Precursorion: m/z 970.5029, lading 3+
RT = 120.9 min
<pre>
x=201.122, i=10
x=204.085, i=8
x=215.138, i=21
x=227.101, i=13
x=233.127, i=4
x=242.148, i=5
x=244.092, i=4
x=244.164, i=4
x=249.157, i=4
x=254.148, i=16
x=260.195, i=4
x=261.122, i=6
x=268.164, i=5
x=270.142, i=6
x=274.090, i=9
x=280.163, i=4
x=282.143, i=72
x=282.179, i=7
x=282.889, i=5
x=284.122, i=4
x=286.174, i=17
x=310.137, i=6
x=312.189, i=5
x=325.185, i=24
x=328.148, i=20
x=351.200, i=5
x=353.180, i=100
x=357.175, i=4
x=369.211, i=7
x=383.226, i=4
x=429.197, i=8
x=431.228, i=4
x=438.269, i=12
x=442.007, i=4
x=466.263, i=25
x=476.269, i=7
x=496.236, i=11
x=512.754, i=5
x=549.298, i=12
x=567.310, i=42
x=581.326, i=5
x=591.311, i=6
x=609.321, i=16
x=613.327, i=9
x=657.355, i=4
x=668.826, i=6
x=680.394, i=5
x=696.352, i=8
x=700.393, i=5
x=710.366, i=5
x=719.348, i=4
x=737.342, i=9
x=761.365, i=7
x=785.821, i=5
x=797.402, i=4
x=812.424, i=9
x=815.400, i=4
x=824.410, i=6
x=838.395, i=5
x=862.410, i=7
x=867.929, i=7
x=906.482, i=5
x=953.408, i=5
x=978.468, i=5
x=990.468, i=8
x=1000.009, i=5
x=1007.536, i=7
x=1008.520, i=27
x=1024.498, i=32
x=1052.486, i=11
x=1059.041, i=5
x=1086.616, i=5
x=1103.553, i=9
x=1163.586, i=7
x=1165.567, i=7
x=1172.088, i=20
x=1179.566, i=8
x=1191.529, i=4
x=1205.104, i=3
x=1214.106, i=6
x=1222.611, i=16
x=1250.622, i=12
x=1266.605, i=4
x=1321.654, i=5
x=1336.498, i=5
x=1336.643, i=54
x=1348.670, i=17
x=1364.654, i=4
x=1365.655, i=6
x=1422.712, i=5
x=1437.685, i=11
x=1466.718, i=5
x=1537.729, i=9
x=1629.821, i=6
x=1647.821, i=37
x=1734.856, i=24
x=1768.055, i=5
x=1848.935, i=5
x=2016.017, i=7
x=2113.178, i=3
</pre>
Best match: [-17.0265]-QAVAITPETPAISPLTPSQPDAQHSELK
Assignment confidence: very high, 99%
Mods: cyclisation to pyroglutamate on the N-terminus; Calculated mass: 2908.4818 Da; Mass error: +1.7 ppm; Matched intensity: 71%
Peak assignments: 201.122: int. IS | 215.138: int. IT | 227.101: int. PE | 242.148: int. AVA | 254.148: a3+ | 260.195: y2+ | 268.164: int. AIT-H2O | 270.142: int. TPA | 282.143: b3+ | 282.179: int. PAI | 284.122: int. PDA | 286.174: int. AIT | 310.137: int. TPE-H2O | 312.189: int. ITP | 325.185: a4+ | 328.148: int. TPE | 353.180: b4+ | 369.211: int. PAIS | 383.226: int. AITP | 429.197: int. TPET | 438.269: a5+ | 466.263: b5+ | 476.269: y4+ | 496.236: int. PETPA | 512.754: y9++ | 549.298: b6-H2O+ | 567.310: b6+ | 609.321: int. PETPAI | 613.327: y5+ | 668.826: y12++ | 719.348: y13++ | 812.424: y7+ | 824.410: y15++ | 867.929: y16++ | 1000.009: y19-NH3++ | 1008.520: y19++ | 1024.498: y9+ | 1059.041: y20++ | 1172.088: y22++ | 1214.106: y23-NH3++ | 1222.611: y23++ | 1336.643: y12+ | 1437.685: y13+ | 1629.821: y15-H2O+ | 1647.821: y15+ | 1734.856: y16+ | 2016.017: y19+
Probable co-eluting peptide: YLQDTAFLQTWQTNGR/2 at m/z 971.48, with 761.365: y6+ | 862.410: y7+ | 990.468: y8+ | 1103.553: y9+ | 1250.622: y10+ | 1321.654: y11+ | 1422.712: y12+ | 1537.729: y13+

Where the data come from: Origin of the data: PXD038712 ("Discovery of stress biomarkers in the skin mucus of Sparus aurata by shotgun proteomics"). Origin (species): Sparus aurata. Experimental condition: material: skin mucus; treatment: hypoxia. Digestion of the proteins employed trypsin. MS/MS acquired on Q Exactive.